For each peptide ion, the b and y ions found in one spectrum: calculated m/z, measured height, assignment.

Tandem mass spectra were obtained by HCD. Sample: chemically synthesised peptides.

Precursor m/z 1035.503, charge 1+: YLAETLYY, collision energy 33
```text
Peak: 182.081, Intensity: 40 y1+
Peak: 277.155, Intensity: 999 b2+
Peak: 345.145, Intensity: 330 y2+
Peak: 348.192, Intensity: 410 b3+
Peak: 477.234, Intensity: 170 b4+
Peak: 578.282, Intensity: 300 b5+
Peak: 691.366, Intensity: 80 b6+
```

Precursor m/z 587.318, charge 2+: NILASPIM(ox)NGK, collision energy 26
```text
Peak: 228.134, Intensity: 719 b2+
Peak: 318.177, Intensity: 20 y3+
Peak: 338.178, Intensity: 20 y6++
Peak: 341.218, Intensity: 410 b3+
Peak: 381.694, Intensity: 60 y7++
Peak: 412.255, Intensity: 160 b4+
Peak: 465.213, Intensity: 30 y4+
Peak: 473.755, Intensity: 90 y9++
Peak: 499.287, Intensity: 60 b5+
Peak: 530.297, Intensity: 10 y10++
Peak: 675.349, Intensity: 400 y6+
Peak: 762.381, Intensity: 569 y7+
Peak: 833.419, Intensity: 769 y8+
Peak: 946.503, Intensity: 999 y9+
```

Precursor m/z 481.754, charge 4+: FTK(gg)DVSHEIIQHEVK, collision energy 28
```text
Peak: 147.113, Intensity: 440 y1+
Peak: 246.181, Intensity: 340 y2+
Peak: 249.123, Intensity: 250 b2+
Peak: 256.645, Intensity: 120 y4++
Peak: 375.224, Intensity: 100 y3+
Peak: 378.208, Intensity: 200 y9+++
Peak: 407.219, Intensity: 140 y10+++
Peak: 433.758, Intensity: 90 y7++
Peak: 440.242, Intensity: 260 y11+++
Peak: 478.584, Intensity: 90 y12+++
Peak: 491.261, Intensity: 70 b3+
Peak: 498.280, Intensity: 220 y8++
Peak: 512.283, Intensity: 420 y4+
Peak: 529.749, Intensity: 260 b8++
Peak: 559.297, Intensity: 470 y13+++
Peak: 560.278, Intensity: 460 b13+++
Peak: 566.809, Intensity: 320 y9++
Peak: 586.291, Intensity: 250 b9++
Peak: 592.979, Intensity: 939 y14+++
Peak: 593.300, Intensity: 999 b14+++
Peak: 606.288, Intensity: 180 b4+
Peak: 610.325, Intensity: 280 y10++
Peak: 640.341, Intensity: 220 y5+
Peak: 642.833, Intensity: 160 b10++
Peak: 659.859, Intensity: 120 y11++
Peak: 717.373, Intensity: 440 y12++
Peak: 753.425, Intensity: 210 y6+
Peak: 866.509, Intensity: 130 y7+
Peak: 995.552, Intensity: 70 y8+
```

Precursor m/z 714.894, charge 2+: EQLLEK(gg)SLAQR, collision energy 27
```text
Peak: 175.119, Intensity: 170 y1+
Peak: 258.108, Intensity: 529 b2+
Peak: 303.178, Intensity: 210 y2+
Peak: 371.193, Intensity: 400 b3+
Peak: 374.215, Intensity: 390 y3+
Peak: 408.738, Intensity: 20 y6++
Peak: 473.259, Intensity: 70 y7++
Peak: 484.277, Intensity: 90 b4+
Peak: 487.299, Intensity: 190 y4+
Peak: 529.801, Intensity: 200 y8++
Peak: 574.331, Intensity: 659 y5+
Peak: 586.343, Intensity: 300 y9++
Peak: 613.319, Intensity: 70 b5+
Peak: 650.373, Intensity: 40 y10++
Peak: 816.469, Intensity: 639 y6+
Peak: 855.457, Intensity: 80 b6+
Peak: 942.489, Intensity: 20 b7+
Peak: 945.511, Intensity: 999 y7+
Peak: 1055.573, Intensity: 30 b8+
Peak: 1058.595, Intensity: 729 y8+
Peak: 1126.610, Intensity: 20 b9+
Peak: 1171.679, Intensity: 470 y9+
Peak: 1254.669, Intensity: 20 b10+
```

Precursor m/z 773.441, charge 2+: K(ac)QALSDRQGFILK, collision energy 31
```text
Peak: 147.113, Intensity: 629 y1+
Peak: 260.197, Intensity: 899 y2+
Peak: 299.171, Intensity: 819 b2+
Peak: 370.208, Intensity: 659 b3+
Peak: 373.281, Intensity: 220 y3+
Peak: 483.293, Intensity: 70 b4+
Peak: 485.259, Intensity: 60 b8++
Peak: 513.770, Intensity: 380 b9++
Peak: 587.304, Intensity: 719 b10++
Peak: 624.359, Intensity: 90 y11++
Peak: 643.846, Intensity: 240 b11++
Peak: 688.388, Intensity: 180 y12++
Peak: 700.388, Intensity: 60 b12++
Peak: 861.531, Intensity: 270 y7+
Peak: 976.557, Intensity: 70 y8+
Peak: 1026.533, Intensity: 220 b9+
Peak: 1063.589, Intensity: 539 y9+
Peak: 1173.601, Intensity: 639 b10+
Peak: 1176.674, Intensity: 460 y10+
Peak: 1247.711, Intensity: 999 y11+
Peak: 1286.685, Intensity: 919 b11+
Peak: 1375.769, Intensity: 130 y12+
Peak: 1399.769, Intensity: 420 b12+
```

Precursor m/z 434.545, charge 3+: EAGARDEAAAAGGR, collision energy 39
```text
Peak: 175.119, Intensity: 370 y1+
Peak: 180.603, Intensity: 40 y4++
Peak: 232.140, Intensity: 70 y2+
Peak: 289.162, Intensity: 839 y3+
Peak: 360.199, Intensity: 999 y4+
Peak: 431.236, Intensity: 939 y5+
Peak: 485.247, Intensity: 60 b5+
Peak: 487.244, Intensity: 30 y10++
Peak: 502.273, Intensity: 440 y6+
Peak: 551.273, Intensity: 430 y12++
Peak: 573.310, Intensity: 150 y7+
Peak: 586.792, Intensity: 160 y13++
Peak: 600.274, Intensity: 100 b6+
Peak: 702.353, Intensity: 60 y8+
Peak: 729.316, Intensity: 120 b7+
Peak: 800.353, Intensity: 100 b8+
Peak: 817.380, Intensity: 50 y9+
Peak: 871.390, Intensity: 60 b9+
```

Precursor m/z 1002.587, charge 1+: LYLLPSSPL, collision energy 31
```text
Peak: 229.155, Intensity: 629 y2+
Peak: 277.155, Intensity: 989 b2+
Peak: 316.187, Intensity: 559 y3+
Peak: 390.239, Intensity: 999 b3+
Peak: 403.219, Intensity: 70 y4+
Peak: 500.271, Intensity: 949 y5+
Peak: 503.323, Intensity: 80 b4+
Peak: 613.356, Intensity: 160 y6+
```

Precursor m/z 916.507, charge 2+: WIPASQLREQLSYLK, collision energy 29
```text
Peak: 147.113, Intensity: 40 y1+
Peak: 260.197, Intensity: 50 y2+
Peak: 300.171, Intensity: 70 b2+
Peak: 423.260, Intensity: 30 y3+
Peak: 510.292, Intensity: 30 y4+
Peak: 766.925, Intensity: 999 y13++
Peak: 786.912, Intensity: 30 b13++
Peak: 823.467, Intensity: 30 y14++
Peak: 1036.579, Intensity: 10 y8+
Peak: 1322.722, Intensity: 10 b11+
Peak: 1532.843, Intensity: 160 y13+
Peak: 1572.817, Intensity: 10 b13+
```

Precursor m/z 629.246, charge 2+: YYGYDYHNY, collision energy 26
```text
Peak: 296.124, Intensity: 20 y2+
Peak: 327.134, Intensity: 230 b2+
Peak: 384.155, Intensity: 90 b3+
Peak: 433.183, Intensity: 100 y3+
Peak: 538.709, Intensity: 20 b8++
Peak: 547.714, Intensity: 80 y8++
Peak: 596.246, Intensity: 100 y4+
Peak: 662.246, Intensity: 20 b5+
Peak: 711.273, Intensity: 110 y5+
Peak: 874.337, Intensity: 90 y6+
Peak: 931.358, Intensity: 999 y7+
Peak: 962.368, Intensity: 10 b7+
Peak: 1094.421, Intensity: 190 y8+
```

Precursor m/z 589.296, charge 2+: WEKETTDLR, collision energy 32
```text
Peak: 175.119, Intensity: 90 y1+
Peak: 288.203, Intensity: 999 y2+
Peak: 316.129, Intensity: 150 b2+
Peak: 403.230, Intensity: 40 y3+
Peak: 431.735, Intensity: 290 y7++
Peak: 444.224, Intensity: 20 b3+
Peak: 496.256, Intensity: 70 y8++
Peak: 504.278, Intensity: 70 y4+
Peak: 573.267, Intensity: 80 b4+
Peak: 605.325, Intensity: 290 y5+
Peak: 674.314, Intensity: 10 b5+
Peak: 734.368, Intensity: 470 y6+
Peak: 862.463, Intensity: 490 y7+
Peak: 890.389, Intensity: 200 b7+
Peak: 991.505, Intensity: 180 y8+
```

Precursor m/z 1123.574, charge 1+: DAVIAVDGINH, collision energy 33
```text
Peak: 156.077, Intensity: 609 y1+
Peak: 187.071, Intensity: 160 b2+
Peak: 270.120, Intensity: 909 y2+
Peak: 286.140, Intensity: 999 b3+
Peak: 383.204, Intensity: 110 y3+
Peak: 399.224, Intensity: 739 b4+
Peak: 440.225, Intensity: 759 y4+
Peak: 470.261, Intensity: 839 b5+
Peak: 555.252, Intensity: 529 y5+
Peak: 569.329, Intensity: 240 b6+
Peak: 654.321, Intensity: 280 y6+
Peak: 684.356, Intensity: 70 b7+
Peak: 725.358, Intensity: 320 y7+
Peak: 741.378, Intensity: 260 b8+
Peak: 838.442, Intensity: 130 y8+
Peak: 854.462, Intensity: 70 b9+
Peak: 1008.547, Intensity: 30 y10+
```

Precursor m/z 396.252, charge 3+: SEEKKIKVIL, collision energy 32
```text
Peak: 132.102, Intensity: 999 y1+
Peak: 217.082, Intensity: 659 b2+
Peak: 245.186, Intensity: 240 y2+
Peak: 346.124, Intensity: 90 b3+
Peak: 421.315, Intensity: 130 y7++
Peak: 422.250, Intensity: 160 b7++
Peak: 471.785, Intensity: 270 b8++
Peak: 472.349, Intensity: 90 y4+
Peak: 528.327, Intensity: 270 b9++
Peak: 585.433, Intensity: 60 y5+
Peak: 602.314, Intensity: 130 b5+
Peak: 713.528, Intensity: 80 y6+
Peak: 715.398, Intensity: 160 b6+
Peak: 843.493, Intensity: 70 b7+
Peak: 942.562, Intensity: 90 b8+
```

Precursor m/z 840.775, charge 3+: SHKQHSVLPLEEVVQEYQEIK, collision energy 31
```text
Peak: 147.113, Intensity: 678 y1+
Peak: 225.098, Intensity: 500 b2+
Peak: 260.197, Intensity: 321 y2+
Peak: 402.709, Intensity: 143 b7++
Peak: 459.251, Intensity: 392 b8++
Peak: 469.235, Intensity: 535 y7++
Peak: 481.252, Intensity: 143 b4+
Peak: 507.778, Intensity: 392 b9++
Peak: 517.298, Intensity: 214 y4+
Peak: 564.320, Intensity: 214 b10++
Peak: 568.303, Intensity: 250 y9++
Peak: 628.841, Intensity: 392 b11++
Peak: 680.361, Intensity: 464 y5+
Peak: 693.362, Intensity: 785 b12++
Peak: 742.896, Intensity: 357 b13++
Peak: 804.411, Intensity: 357 b7+
Peak: 809.404, Intensity: 571 y6+
Peak: 917.495, Intensity: 999 b8+
Peak: 937.463, Intensity: 714 y7+
Peak: 1036.531, Intensity: 678 y8+
Peak: 1135.599, Intensity: 250 y9+
Peak: 1264.642, Intensity: 321 y10+
Peak: 1393.685, Intensity: 214 y11+
```

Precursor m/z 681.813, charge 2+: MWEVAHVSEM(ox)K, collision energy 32
```text
Peak: 147.113, Intensity: 170 y1+
Peak: 294.148, Intensity: 302 y2+
Peak: 318.127, Intensity: 999 b2+
Peak: 373.679, Intensity: 75 y6++
Peak: 423.191, Intensity: 57 y3+
Peak: 447.170, Intensity: 792 b3+
Peak: 458.731, Intensity: 75 y8++
Peak: 510.223, Intensity: 377 y4+
Peak: 523.253, Intensity: 94 y9++
Peak: 546.238, Intensity: 94 b4+
Peak: 609.291, Intensity: 302 y5+
Peak: 616.292, Intensity: 283 y10++
Peak: 617.275, Intensity: 94 b5+
Peak: 746.350, Intensity: 396 y6+
Peak: 754.334, Intensity: 170 b6+
Peak: 817.387, Intensity: 528 y7+
Peak: 853.403, Intensity: 170 b7+
Peak: 916.456, Intensity: 377 y8+
Peak: 940.435, Intensity: 57 b8+
Peak: 1045.498, Intensity: 584 y9+
Peak: 1069.477, Intensity: 75 b9+
Peak: 1216.513, Intensity: 19 b10+
Peak: 1231.578, Intensity: 113 y10+
```